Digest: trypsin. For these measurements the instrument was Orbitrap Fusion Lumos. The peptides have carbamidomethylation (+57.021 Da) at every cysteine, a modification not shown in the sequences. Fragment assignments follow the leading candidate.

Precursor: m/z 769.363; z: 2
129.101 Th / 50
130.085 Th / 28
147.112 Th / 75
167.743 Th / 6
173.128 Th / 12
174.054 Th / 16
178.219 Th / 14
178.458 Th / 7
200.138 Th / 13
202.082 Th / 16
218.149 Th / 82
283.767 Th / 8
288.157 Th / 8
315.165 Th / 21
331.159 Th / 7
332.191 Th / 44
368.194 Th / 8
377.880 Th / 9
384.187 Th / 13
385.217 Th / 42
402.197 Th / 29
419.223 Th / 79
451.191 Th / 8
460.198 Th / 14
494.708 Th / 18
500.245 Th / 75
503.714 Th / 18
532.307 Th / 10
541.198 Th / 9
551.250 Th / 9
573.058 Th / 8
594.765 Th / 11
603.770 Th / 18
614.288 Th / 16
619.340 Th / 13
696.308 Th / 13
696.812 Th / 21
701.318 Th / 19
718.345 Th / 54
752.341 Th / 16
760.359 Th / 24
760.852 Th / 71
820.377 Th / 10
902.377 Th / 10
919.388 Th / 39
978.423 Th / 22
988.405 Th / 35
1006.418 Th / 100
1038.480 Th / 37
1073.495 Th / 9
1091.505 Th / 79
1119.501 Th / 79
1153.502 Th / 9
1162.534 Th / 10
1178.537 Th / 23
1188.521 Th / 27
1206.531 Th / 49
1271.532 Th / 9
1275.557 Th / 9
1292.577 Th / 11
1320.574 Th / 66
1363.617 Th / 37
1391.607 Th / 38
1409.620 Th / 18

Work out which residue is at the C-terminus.
The residue is lysine (K).

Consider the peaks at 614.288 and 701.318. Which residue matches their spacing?
The residue mass of serine (S) is 87.032, which matches the gap of 87.030.

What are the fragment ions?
{"1006.418": "b(8)", "218.149": "y(2)", "1119.501": "b(9)", "1091.505": "a(9)", "419.223": "y(4)", "147.112": "y(1)", "500.245": "b(4)", "760.852": "precursor-NH3^2", "1320.574": "b(11)", "129.101": "y(1)-H2O", "1206.531": "b(10)", "332.191": "y(3)", "385.217": "b(3)", "919.388": "b(7)", "1391.607": "b(12)", "1363.617": "y(12)-H2O", "1038.480": "y(9)", "988.405": "b(8)-H2O", "402.197": "y(4)-NH3", "130.085": "y(1)-NH3", "1188.521": "b(10)-H2O", "760.359": "precursor-H2O^2", "1178.537": "a(10)", "978.423": "a(8)", "696.812": "b(12)^2 13C", "315.165": "y(3)-NH3", "701.318": "b(6)", "503.714": "b(8)^2", "494.708": "b(8)-H2O^2", "603.770": "b(10)^2", "614.288": "b(5)", "202.082": "NS internal", "460.198": "b(7)^2", "200.138": "y(2)-H2O", "696.308": "b(12)^2", "619.340": "y(6)", "1292.577": "a(11)", "594.765": "b(10)-H2O^2", "820.377": "y(7)-NH3", "532.307": "y(5)", "551.250": "b(9)-H2O^2", "1153.502": "y(10)", "451.191": "b(7)-H2O^2", "288.157": "SIS internal", "368.194": "b(3)-NH3"}

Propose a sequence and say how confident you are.
  RLDDNSW[+31.9898]SISNAK | 0.90

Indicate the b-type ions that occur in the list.
b3, b4, b5, b6, b7, b8, b9, b10, b11 and b12.

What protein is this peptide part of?
Peptidase family M61 domain protein (Fjoh_2360, A5FHC7), residues 95 to 107.

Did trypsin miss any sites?
The chain stayed uncut after R1, which makes 1.